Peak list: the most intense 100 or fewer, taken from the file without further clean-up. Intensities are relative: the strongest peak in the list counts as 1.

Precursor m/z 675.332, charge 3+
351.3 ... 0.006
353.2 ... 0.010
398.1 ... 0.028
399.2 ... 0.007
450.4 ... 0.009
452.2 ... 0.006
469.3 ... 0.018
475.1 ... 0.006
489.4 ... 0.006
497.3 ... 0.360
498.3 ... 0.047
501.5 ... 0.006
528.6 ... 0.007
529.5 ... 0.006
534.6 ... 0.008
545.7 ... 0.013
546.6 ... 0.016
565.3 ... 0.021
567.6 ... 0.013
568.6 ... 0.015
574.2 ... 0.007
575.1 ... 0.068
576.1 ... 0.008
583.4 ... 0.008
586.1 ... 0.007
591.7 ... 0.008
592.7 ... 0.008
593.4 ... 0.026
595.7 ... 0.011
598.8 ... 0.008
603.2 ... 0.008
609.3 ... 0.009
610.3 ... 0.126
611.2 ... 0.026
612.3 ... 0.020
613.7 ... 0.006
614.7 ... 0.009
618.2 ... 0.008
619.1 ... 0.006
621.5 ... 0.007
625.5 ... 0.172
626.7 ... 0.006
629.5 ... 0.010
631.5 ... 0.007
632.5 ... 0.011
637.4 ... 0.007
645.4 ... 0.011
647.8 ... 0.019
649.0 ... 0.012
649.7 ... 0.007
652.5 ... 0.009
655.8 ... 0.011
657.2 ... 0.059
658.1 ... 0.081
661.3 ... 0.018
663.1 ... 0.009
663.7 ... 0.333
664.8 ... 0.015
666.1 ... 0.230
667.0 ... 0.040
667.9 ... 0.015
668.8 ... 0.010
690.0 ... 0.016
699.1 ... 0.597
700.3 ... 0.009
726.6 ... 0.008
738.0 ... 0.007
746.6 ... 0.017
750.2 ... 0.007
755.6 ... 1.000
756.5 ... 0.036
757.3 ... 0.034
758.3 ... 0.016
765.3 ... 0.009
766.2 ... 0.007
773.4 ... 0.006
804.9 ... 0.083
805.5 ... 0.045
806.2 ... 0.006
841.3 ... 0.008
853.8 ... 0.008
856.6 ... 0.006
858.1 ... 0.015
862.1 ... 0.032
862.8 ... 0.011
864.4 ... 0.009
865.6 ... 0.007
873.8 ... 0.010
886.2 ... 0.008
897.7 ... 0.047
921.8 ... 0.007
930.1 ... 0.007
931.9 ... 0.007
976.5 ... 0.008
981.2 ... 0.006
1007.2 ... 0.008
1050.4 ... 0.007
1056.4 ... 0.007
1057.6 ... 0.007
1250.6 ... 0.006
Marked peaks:
mz,ion
398.1,b_4-H2O
399.2,b_4-H2O 13C
497.3,b_5-H2O
610.3,b_6-H2O
625.5,y_11++
699.1,y_12++
755.6,y_13++
757.3,b_7-H2O
758.3,b_7-H2O 13C
804.9,y_14++
862.1,y_15++
897.7,y_16++
What it could be:
1) ETANVIFTGDDDKTQEIK (0.99)
PTMs: none
Matched intensity: 59%
Bond coverage: 6 of 17
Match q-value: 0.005
Measured neutral mass: 2022.974 Da
Order not shown by the fragments: E1-T2, T8-K18

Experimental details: Species listed for the study: Bathymodiolus thermophilus and Bathymodiolus azoricus. The sample: material: gill tissue. The proteins were cleaved with trypsin. Fragment tolerance: 0.5 m/z.